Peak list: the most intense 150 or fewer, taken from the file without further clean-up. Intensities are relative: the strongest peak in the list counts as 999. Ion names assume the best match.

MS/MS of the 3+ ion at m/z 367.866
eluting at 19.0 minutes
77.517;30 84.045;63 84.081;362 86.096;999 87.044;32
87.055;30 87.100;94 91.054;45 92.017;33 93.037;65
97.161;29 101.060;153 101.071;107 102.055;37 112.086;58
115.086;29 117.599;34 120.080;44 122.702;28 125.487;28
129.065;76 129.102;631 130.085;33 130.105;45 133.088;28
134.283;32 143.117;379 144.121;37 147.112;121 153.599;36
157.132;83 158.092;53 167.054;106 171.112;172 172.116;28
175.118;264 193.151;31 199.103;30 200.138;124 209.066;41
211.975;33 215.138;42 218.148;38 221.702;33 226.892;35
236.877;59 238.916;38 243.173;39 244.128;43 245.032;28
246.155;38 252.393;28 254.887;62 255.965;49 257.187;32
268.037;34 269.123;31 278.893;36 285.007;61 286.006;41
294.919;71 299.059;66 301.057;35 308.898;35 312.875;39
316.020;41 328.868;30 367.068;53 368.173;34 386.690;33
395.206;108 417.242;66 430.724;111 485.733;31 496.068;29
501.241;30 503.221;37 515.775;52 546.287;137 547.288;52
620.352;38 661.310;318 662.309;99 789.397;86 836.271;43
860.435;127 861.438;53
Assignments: 175.118 [y1], 417.242 [y3], 546.287 [y4], 661.310 [y5], 789.397 [y6], 395.206 [y6²⁺], 860.435 [y7], 430.724 [y7²⁺], 515.775 [y9²⁺], 129.065 [b2], 158.092 [y1-NH3], 386.690 [y6-NH3²⁺], 101.071 [a2], 84.045 [imm. E-H2O], 84.081 [imm. K-NH3], 86.096 [imm. L/I], 102.055 [imm. E], 112.086 [imm. R-NH3], 87.100 [imm. L/I M+1], 547.288 [y4 M+1], 662.309 [y5 M+1], 861.438 [y7 M+1]
Peptide: AGLAKDELER
Confidence in the match: 0.99
Modified residues: none | Calculated monoisotopic mass: 1100.5826 Da | Explained intensity: 46% | Bond coverage: 8 of 9 | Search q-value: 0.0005 | Source protein: Calcium-transporting ATPase (yloB, A0A0K2GI47) | Taxon: Nitrospira moscoviensis | Neutral mass: 1100.576 Da | Order not fixed by the main ion series: L8-E9

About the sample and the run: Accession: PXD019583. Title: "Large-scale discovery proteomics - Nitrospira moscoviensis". Species: Nitrospira moscoviensis. Experimental condition: run type: fraction series; strain: M-1; genome: NZ_CP011801.1; material: cells; medium: NOB mineral salts medium with nitrite; setting: membrane bioreactor, steady state; extract: soluble protein fraction, high pH reversed-phase fractionated; fraction: high pH fraction 1. Protease for the digest: trypsin. Acquisition was done on Q Exactive.